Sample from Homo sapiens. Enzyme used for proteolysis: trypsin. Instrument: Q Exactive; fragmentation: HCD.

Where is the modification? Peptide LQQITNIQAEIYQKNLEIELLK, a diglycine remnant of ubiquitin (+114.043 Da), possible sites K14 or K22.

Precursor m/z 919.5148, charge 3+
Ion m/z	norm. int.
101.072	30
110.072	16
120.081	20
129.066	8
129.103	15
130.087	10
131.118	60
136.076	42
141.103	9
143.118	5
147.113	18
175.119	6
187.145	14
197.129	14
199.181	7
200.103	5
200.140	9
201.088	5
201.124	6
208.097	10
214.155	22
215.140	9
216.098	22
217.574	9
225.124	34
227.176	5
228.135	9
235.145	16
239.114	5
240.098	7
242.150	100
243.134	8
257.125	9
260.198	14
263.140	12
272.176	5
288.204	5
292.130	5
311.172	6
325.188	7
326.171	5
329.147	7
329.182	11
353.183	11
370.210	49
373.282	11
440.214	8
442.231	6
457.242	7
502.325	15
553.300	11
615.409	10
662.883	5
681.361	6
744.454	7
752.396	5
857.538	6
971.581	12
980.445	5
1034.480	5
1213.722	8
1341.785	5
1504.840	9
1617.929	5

There is a fit between y1 at 147.113, y2 at 260.198 and y4 at 502.325 and K14, and none between y1 at 147.113, y2 at 260.198 and y4 at 502.325 and K22. The answer is K14, corresponding to LQQITNIQAEIYQK(+114.04)NLEIELLK.

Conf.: 99%
What each peak is:
- Imm-Q, 101.072
- y1-H2O, 129.103
- y1-NH3, 130.087
- Imm-Y, 136.076
- y1, 147.113
- y3²⁺, 187.145
- internal-IT-H2O, 197.129
- internal-LL-CO, 199.181
- internal-QA, 200.103
- internal-NI-CO, 200.140
- internal-AE, 201.088
- a2, 214.155
- internal-IT, 215.140
- internal-TN, 216.098
- b2-NH3, 225.124
- internal-LL, 227.176
- internal-NI, 228.135
- b2, 242.150
- internal-EI, 243.134
- internal-QQ, 257.125
- y2, 260.198
- internal-YQ, 292.130
- internal-ITN-H2O, 311.172
- internal-QAE, 329.147
- internal-ITN, 329.182
- b3-NH3, 353.183
- b3, 370.210
- y3, 373.282
- internal-IQAE, 442.231
- internal-QITN, 457.242
- y4, 502.325
- y5, 615.409
- y10-NH3²⁺, 662.883
- b6-NH3, 681.361
- y6, 744.454
- y7, 857.538
- y8, 971.581
- y9, 1213.722
- y10, 1341.785
- y11, 1504.840
- y12, 1617.929